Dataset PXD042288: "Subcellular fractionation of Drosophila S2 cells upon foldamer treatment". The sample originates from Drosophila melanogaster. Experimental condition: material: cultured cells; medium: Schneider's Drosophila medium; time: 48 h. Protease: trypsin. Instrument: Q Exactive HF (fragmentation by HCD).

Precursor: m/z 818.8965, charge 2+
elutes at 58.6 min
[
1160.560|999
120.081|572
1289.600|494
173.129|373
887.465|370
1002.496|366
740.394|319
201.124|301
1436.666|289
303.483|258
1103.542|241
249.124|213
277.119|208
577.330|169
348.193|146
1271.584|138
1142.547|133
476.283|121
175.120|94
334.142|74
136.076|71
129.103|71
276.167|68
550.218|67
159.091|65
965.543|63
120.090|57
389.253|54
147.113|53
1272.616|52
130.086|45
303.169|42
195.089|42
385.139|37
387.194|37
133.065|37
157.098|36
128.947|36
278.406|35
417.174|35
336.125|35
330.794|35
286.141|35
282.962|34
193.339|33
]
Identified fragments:
m/z 175.120: y1+
m/z 276.167: y2+
m/z 389.253: y3+
m/z 476.283: y4+
m/z 577.330: y5+
m/z 740.394: y6+
m/z 887.465: y7+
m/z 1002.496: y8+
m/z 1103.542: y9+
m/z 1160.560: y10+
m/z 1289.600: y11+
m/z 1436.666: y12+
m/z 201.124: b2+
m/z 348.193: b3+
m/z 1142.547: y10-H2O+
m/z 1271.584: y11-H2O+
m/z 173.129: a2+
m/z 249.124: int FE-CO
m/z 277.119: int FE
m/z 334.142: int FEG
m/z 120.081: imm. F
m/z 136.076: imm. Y
Top hit: SLFEGTDFYTSITR (99%)
Formula: C74H109N17O25; Matched intensity: 82%; Bonds covered: 12 of 13; From protein: Heat shock 70 kDa protein cognate 4 (Hsc70-4, P11147); Protein positions: 286-299; Taxon: Drosophila melanogaster; Measured neutral mass: 1635.778 Da; Order not fixed by the main ion series: S1-L2